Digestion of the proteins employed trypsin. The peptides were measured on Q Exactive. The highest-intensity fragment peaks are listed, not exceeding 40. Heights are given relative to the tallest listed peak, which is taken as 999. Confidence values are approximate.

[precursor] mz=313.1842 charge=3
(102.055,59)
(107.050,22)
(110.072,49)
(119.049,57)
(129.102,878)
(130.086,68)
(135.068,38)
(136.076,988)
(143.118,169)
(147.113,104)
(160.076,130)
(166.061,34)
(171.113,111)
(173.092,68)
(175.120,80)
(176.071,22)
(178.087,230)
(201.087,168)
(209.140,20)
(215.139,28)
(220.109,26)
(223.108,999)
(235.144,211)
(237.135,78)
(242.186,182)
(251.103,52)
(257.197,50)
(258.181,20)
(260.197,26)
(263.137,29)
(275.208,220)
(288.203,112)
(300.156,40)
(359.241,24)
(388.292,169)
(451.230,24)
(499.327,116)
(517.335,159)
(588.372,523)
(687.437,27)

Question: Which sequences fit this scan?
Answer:
#1 SYVAELKK	0.99

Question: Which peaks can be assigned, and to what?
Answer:
| m/z | ion |
|---|---|
| 102.055 | immonium E |
| 129.102 | y1-H2O |
| 130.086 | y1-NH3 |
| 136.076 | immonium Y |
| 143.118 | VA-CO internal |
| 147.113 | y1 |
| 171.113 | VA internal |
| 173.092 | AE-CO internal |
| 201.087 | AE internal |
| 223.108 | a2 |
| 235.144 | YV-CO internal |
| 242.186 | LK internal |
| 251.103 | b2 |
| 257.197 | y2-H2O |
| 258.181 | y2-NH3 |
| 263.137 | YV internal |
| 275.208 | y2 |
| 300.156 | VAE internal |
| 388.292 | y3 |
| 499.327 | y4-H2O |
| 517.335 | y4 |
| 588.372 | y5 |
| 687.437 | y6 |